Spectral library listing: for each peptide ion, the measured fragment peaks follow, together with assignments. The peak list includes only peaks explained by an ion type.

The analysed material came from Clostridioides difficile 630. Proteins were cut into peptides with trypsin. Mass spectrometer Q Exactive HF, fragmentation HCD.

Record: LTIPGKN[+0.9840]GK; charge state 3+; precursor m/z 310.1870
(187.144, 100) a2
(129.103, 73) y1-H2O
(601.331, 44) y6
(301.170, 32) y6^2+
(147.113, 30) y1
(319.162, 23) y3
(398.203, 20) internal-PGKN[+0.9840]
(130.087, 18) y1-NH3
(283.177, 17) internal-PGK
(204.135, 16) y2
(504.279, 14) y5
(186.124, 12) y2-H2O
(215.139, 11) b2
(197.130, 9) b2-H2O
(455.226, 5) internal-PGKN[+0.9840]G
(187.107, 3) y2-NH3
(155.082, 2) internal-PG
(244.129, 2) y5-NH3^2+
(447.253, 2) y4
(127.087, 1) internal-PG-CO
Est. probability: 99%

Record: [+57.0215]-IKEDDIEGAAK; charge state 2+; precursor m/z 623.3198
(143.118, 100) a1
(947.433, 55) y9
(129.102, 55) y1-H2O
(1075.525, 26) y10
(538.268, 17) y10^2+
(818.388, 15) y8
(147.113, 15) y1
(346.209, 14) y4
(218.150, 13) y2
(130.086, 10) y1-NH3
(929.425, 10) y9-H2O
(475.257, 8) y5
(299.207, 8) b2
(703.361, 8) y7
(289.187, 2) y3
(529.754, 2) y10-NH3^2+
(187.071, 2) internal-EG
(428.251, 2) b3
(240.136, 2) internal-KE-H2O
(102.055, 2) E immonium
(1057.506, 2) y10-H2O
(930.416, 2) y9-NH3
(200.139, 2) y2-H2O
(230.150, 2) internal-KE-CO
(543.274, 1) b4
(258.144, 1) internal-KE
(201.123, 1) y2-NH3
(360.105, 1) internal-EDD
Est. probability: 85%

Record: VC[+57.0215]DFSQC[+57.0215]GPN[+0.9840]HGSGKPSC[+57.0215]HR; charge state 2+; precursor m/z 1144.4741
(1122.523, 100) y10
(656.293, 64) y5
(1135.970, 39) precursor-NH3^2+
(985.465, 36) y9
(175.119, 24) y1
(375.134, 14) b3
(957.914, 13) y17^2+ iso1
(1135.479, 12) precursor-H2O^2+
(1166.424, 11) b10
(841.415, 10) y7
(1633.661, 9) b15 iso1
(1237.545, 8) y11
(957.420, 8) y17^2+
(928.450, 8) y8
(1303.486, 7) b11
(1632.651, 6) b15
(1334.604, 6) y12
(494.206, 6) a4
(948.410, 6) y17-H2O^2+
(312.177, 6) y2
(1392.621, 6) y13 iso1
(430.140, 6) internal-C[+57.0215]GPN[+0.9840]
(784.390, 6) y6
(1391.623, 6) y13
(276.064, 6) internal-C[+57.0215]D
(1105.492, 6) y10-NH3
(737.293, 6) b6
(260.107, 6) b2
(522.203, 5) b4
(423.134, 5) internal-C[+57.0215]DF
(472.209, 5) y3
(639.262, 5) y5-NH3
(561.768, 4) y10^2+
(562.267, 4) y10^2+ iso1
(609.235, 4) b5
(1615.645, 3) b15-NH3
(897.323, 3) b7
(776.328, 3) y14^2+
(719.276, 3) b6-H2O
(1275.490, 2) a11
(1551.649, 2) y14
(831.849, 2) y15-NH3^2+
(591.221, 2) b5-H2O
(559.240, 2) y4
(954.354, 2) b8
(1360.516, 2) b12
(1104.511, 2) y10-H2O
(510.165, 2) internal-C[+57.0215]DFS
(968.431, 2) y9-NH3
(883.882, 2) y16^2+
(376.132, 2) internal-SQC[+57.0215]
(218.060, 2) internal-C[+57.0215]G
(767.824, 2) y14-NH3^2+
(110.071, 2) H immonium
(478.191, 2) internal-DFSQ
(1374.591, 2) y13-NH3
(831.363, 1) y15-H2O^2+
(263.101, 1) internal-DF
(1373.606, 1) y13-H2O
(157.108, 1) y1-H2O
Est. probability: 99%

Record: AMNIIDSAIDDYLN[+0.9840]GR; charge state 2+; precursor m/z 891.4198
(317.128, 100) b3
(232.141, 97) y2
(1239.547, 61) y11
(1352.634, 60) y12
(200.140, 36) internal-NI-CO
(347.168, 35) y3
(1124.521, 34) y10
(430.213, 31) b4
(623.315, 31) y5
(402.217, 29) a4
(966.446, 27) y8
(203.085, 25) b2
(175.119, 25) y1
(175.090, 21) a2
(853.365, 21) y7
(738.344, 19) y6
(136.076, 18) Y immonium
(1037.490, 18) y9
(228.134, 18) internal-NI
(246.092, 17) internal-MN
(1221.539, 12) y11-H2O
(1465.719, 10) y13
(460.251, 9) y4
(158.093, 5) y1-NH3
(289.135, 5) a3
(543.294, 4) b5
(185.129, 3) internal-AI
(329.154, 3) y3-H2O
(104.053, 3) M immonium
(1334.613, 3) y12-H2O
(341.221, 3) internal-NII
Est. probability: 99%